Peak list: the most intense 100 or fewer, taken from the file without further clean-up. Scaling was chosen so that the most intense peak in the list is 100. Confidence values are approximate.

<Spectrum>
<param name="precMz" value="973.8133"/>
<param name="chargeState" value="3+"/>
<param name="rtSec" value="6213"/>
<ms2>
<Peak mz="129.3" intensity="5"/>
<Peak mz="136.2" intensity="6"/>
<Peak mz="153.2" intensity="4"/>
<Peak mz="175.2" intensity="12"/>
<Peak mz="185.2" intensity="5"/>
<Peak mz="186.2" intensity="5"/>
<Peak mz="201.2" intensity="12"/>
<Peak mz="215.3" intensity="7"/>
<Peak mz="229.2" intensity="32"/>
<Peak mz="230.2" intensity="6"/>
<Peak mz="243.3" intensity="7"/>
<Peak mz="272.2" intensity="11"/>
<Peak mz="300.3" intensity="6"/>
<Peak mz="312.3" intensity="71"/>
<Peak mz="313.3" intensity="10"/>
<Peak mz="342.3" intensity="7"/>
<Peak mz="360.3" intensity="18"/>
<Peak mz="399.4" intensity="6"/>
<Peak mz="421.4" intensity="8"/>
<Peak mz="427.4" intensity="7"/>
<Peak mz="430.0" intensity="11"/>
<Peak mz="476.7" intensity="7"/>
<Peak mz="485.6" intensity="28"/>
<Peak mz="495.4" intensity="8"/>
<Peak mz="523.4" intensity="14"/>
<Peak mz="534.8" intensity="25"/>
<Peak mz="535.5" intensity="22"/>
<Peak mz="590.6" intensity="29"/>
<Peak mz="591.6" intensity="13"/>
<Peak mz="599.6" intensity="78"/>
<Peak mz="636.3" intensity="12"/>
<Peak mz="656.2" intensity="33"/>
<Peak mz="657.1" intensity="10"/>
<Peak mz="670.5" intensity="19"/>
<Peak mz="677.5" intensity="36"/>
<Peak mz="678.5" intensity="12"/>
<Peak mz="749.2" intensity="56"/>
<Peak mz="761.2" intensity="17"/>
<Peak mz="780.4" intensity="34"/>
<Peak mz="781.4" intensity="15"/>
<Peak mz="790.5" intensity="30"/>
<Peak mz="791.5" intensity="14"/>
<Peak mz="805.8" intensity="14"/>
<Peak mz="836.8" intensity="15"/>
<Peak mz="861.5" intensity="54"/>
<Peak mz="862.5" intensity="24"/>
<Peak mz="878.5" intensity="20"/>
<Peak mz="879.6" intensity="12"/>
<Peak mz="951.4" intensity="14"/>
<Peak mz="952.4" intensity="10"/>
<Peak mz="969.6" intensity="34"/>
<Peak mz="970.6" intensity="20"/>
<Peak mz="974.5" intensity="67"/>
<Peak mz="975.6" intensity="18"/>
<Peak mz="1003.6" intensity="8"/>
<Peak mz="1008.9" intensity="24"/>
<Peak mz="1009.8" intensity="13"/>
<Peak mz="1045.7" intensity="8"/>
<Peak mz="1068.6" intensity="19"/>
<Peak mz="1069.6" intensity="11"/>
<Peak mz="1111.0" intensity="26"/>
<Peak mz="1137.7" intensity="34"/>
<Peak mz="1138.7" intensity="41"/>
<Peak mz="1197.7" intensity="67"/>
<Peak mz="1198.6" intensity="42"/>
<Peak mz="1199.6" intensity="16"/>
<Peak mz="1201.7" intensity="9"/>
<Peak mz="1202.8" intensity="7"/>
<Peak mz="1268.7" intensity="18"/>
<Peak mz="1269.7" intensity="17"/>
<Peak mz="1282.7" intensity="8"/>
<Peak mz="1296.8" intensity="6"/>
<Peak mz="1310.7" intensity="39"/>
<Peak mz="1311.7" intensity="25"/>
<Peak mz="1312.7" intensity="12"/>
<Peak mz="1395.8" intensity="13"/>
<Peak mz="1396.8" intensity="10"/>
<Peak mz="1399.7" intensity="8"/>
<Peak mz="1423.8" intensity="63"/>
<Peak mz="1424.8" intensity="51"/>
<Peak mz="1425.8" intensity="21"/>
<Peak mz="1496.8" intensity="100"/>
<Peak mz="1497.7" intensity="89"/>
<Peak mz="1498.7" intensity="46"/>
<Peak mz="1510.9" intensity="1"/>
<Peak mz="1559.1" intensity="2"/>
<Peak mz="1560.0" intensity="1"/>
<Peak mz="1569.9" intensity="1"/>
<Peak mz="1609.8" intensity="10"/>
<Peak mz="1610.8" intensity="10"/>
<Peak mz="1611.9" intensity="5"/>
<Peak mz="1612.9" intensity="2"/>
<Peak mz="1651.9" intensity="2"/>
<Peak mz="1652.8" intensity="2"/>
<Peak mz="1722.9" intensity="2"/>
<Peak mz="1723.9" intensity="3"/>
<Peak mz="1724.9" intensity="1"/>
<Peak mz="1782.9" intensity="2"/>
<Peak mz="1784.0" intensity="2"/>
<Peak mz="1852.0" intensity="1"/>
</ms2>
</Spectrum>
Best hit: LQQRPRDDGLMDLAINDYD(-h2o)FNSGKR (very weak, 30%) / LQQRPRDDGLMD(-h2o)LAINDYDFNSGKR (very weak, 25%) / LQQRPRDDGLMDLAINDYDFNS(-h2o)GKR (very weak, 15%) / LQQRPRDDGLMDLAIND(-h2o)YDFNSGKR (very weak, 10%)
Localization is not certain.
From protein: C-myc promoter-binding protein (DENND4A, Q7Z401)
Location: 530-554
Species: Homo sapiens
Neutral mass: 2918.418 Da
Assignments (first sequence): 175.2: y_1, 360.3: y_3, 1197.7: y_10, 599.6: y_10^2, 312.3: b_5^2, 590.6: b_10^2, 951.4: y_8-17, 1723.9: y_15-17, 761.2: b_13-18^2, 1282.7: a_11, 656.2: b_11^2 or y_11^2, 805.8: y_14^2 or b_14^2, 1310.7: y_11 or b_11, 1609.8: y_14 or b_14, 136.2: immonium Y, 952.4: y_8-17 M+1, 1198.6: y_10 M+1, 1724.9: y_15-17 M+1

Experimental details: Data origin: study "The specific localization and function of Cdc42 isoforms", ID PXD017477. This one is from Homo sapiens. Proteins were subjected to digestion with trypsin. Data were collected with HCD fragmentation on Orbitrap Fusion. Expect fragment mass errors of up to 0.5 m/z.